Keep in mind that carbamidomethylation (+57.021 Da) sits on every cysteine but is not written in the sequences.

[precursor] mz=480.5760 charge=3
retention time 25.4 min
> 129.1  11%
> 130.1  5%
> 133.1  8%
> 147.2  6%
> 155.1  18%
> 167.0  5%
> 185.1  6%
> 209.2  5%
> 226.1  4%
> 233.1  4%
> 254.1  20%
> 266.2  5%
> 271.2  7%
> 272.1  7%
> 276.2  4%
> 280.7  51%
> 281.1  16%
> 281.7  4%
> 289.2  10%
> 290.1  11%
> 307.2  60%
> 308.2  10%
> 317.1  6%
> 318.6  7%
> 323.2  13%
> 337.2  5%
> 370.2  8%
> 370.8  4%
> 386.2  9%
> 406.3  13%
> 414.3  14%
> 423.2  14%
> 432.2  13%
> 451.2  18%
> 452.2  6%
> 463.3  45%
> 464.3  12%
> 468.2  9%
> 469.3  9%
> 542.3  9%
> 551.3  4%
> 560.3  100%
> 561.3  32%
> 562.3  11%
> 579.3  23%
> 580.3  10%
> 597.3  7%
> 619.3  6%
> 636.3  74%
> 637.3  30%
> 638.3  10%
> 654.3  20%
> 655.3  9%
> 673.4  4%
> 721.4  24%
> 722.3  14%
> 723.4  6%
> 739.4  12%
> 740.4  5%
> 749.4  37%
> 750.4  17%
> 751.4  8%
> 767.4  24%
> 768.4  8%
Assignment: EMAHQGLLPGVCK (confidence 99%)
Elemental formula: C61H102N18O18S2; Calculated monoisotopic mass: 1438.7061 Da; Error: +0.1 ppm; Protein match: Small ribosomal subunit protein uS14c (rps14, Q9GGE2); Organism: Chlamydomonas reinhardtii; Neutral mass: 1438.706 Da
Identified fragments: 560.3 y5, 636.3 b6-H2O, 307.2 y2, 280.7 y5²⁺, 463.3 y4, 749.4 b7-H2O, 561.3 y5 iso1, 637.3 b6-H2O iso1, 767.4 b7, 579.3 b5-H2O, 654.3 b6, 451.2 b4-H2O, 750.4 b7-H2O iso1, 406.3 y3, 464.3 y4 iso1, 129.1 y1-H2O, 289.2 y2-H2O, 655.3 b6 iso1, 542.3 y5-H2O, 469.3 b4, 768.4 b7 iso1, 597.3 b5, 452.2 b4-H2O iso1, 147.2 y1, 337.2 y6²⁺, 673.4 y6, 233.1 a2

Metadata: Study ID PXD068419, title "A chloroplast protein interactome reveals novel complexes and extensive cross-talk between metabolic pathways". The sample is from Chlamydomonas reinhardtii. Sample conditions: material: cells; genotype: expressing Venus-3xFLAG-tagged chloroplast protein; treatment: anti-FLAG affinity purification; medium: TP medium, air bubbling, 150 umol photons m-2 s-1 light; extract: FLAG pull-down eluate, in-gel tryptic digest. For digestion, trypsin was used. Source instrument: Orbitrap Fusion Lumos. Fragment masses are of low resolution, good to about 0.5 m/z.